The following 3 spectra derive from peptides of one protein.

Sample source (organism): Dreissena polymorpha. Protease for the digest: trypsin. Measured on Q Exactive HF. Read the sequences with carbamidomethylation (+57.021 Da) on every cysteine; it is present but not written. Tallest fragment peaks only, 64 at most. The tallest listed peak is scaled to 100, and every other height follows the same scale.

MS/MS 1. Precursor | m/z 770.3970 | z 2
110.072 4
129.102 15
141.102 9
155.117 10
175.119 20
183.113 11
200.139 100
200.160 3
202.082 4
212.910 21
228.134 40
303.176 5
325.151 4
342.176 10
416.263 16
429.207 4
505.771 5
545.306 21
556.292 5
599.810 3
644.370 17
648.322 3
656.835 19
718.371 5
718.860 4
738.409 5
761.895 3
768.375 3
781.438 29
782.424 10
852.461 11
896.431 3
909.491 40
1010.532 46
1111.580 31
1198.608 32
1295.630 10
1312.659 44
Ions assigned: y1 (175.119); y2 (303.176); y3 (416.263); y4 (545.306); y5 (644.370); y6 (781.438); y7 (852.461); y8 (909.491); y9 (1010.532); y9^2 (505.771); y10 (1111.580); y10^2 (556.292); y11 (1198.608); y11^2 (599.810); y12 (1312.659); y12^2 (656.835); b2 (228.134); b3 (342.176); b4 (429.207); b9 (896.431); y12-NH3 (1295.630); y12-NH3^2 (648.322); b3-NH3 (325.151); a2 (200.139); prec-NH3^2 (761.895); int. NS (202.082); Imm-H (110.072)
Sequences that fit:
#1 NINSTTGAHVELQR, confident, 99%

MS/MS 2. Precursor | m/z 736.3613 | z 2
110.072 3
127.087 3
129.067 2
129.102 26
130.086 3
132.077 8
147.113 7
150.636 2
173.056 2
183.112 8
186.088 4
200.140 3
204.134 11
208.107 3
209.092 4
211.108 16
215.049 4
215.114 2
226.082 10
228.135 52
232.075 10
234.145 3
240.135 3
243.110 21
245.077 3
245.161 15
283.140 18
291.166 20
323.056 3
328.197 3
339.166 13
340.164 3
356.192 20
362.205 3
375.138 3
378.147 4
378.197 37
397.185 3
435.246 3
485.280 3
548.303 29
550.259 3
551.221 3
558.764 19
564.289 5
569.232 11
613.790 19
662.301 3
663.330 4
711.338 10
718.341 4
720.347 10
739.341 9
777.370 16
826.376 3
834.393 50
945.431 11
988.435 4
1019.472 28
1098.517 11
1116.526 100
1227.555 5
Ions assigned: y1 (147.113); y2 (204.134); y3 (291.166); y4 (378.197); y6 (548.303); y7 (663.330); y8 (720.347); y9 (777.370); y10 (834.393); y12 (1019.472); y13 (1116.526); y13^2 (558.764); b2 (228.135); b3 (356.192); y1-H2O (129.102); y1-NH3 (130.086); y11-NH3 (945.431); y13-H2O (1098.517); y13-NH3^2 (550.259); y14-NH3 (1227.555); y14-H2O^2 (613.790); b2-NH3 (211.108); b3-NH3 (339.166); a2 (200.140); a3 (328.197); int. GD (173.056); int. GQ (186.088); int. NQ-CO (215.114); int. NQ (243.110); int. QPG (283.140); int. NQPG (397.185)
Sequences that fit:
#1 INQPGQGGGDGISSGK, confident, 99%

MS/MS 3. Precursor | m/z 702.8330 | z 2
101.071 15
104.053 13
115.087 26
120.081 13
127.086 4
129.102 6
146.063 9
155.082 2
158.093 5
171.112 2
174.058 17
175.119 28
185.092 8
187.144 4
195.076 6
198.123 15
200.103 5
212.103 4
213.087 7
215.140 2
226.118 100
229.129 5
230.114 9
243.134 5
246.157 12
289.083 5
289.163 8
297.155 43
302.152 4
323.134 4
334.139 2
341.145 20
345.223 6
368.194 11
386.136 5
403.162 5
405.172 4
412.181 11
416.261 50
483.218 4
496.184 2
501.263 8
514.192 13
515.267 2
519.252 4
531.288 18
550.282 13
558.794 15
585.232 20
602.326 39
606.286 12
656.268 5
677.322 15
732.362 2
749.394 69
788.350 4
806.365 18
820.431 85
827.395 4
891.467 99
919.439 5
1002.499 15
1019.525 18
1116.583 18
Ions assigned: y1 (175.119); y2 (246.157); y3 (345.223); y4 (416.261); y5 (531.288); y6 (602.326); y7 (749.394); y8 (820.431); y9 (891.467); y10 (1019.525); y11 (1116.583); y11^2 (558.794); b1 (174.058); b2 (289.083); b3 (386.136); b4 (514.192); b5 (585.232); b6 (656.268); y1-NH3 (158.093); y2-NH3 (229.129); y7-NH3 (732.362); y10-NH3 (1002.499); y10-H2O^2 (501.263); y11-NH3^2 (550.282); b4-H2O (496.184); a1 (146.063); int. AV (171.112); int. DP-CO (185.092); int. PQ-CO (198.123); int. QA (200.103); int. DP (213.087); int. PQ (226.118); int. PQA (297.155); int. FAD (334.139); int. DPQ (341.145); int. PQAA (368.194); int. DPQA (412.181); Imm-Q (101.071); Imm-M (104.053); Imm-F (120.081)
Sequences that fit:
#1 [+42.0106]-MDPQAAFADAVAR, confident, 99%

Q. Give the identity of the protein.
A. K Homology domain-containing protein (DPMN_150610, A0A9D4FE32).

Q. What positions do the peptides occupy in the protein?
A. MDPQAAFADAVAR (1-13), INQPGQGGGDGISSGK (21-36), NINSTTGAHVELQR (438-451).

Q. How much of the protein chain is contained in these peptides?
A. Coverage: 43 of 669 residues, 6%.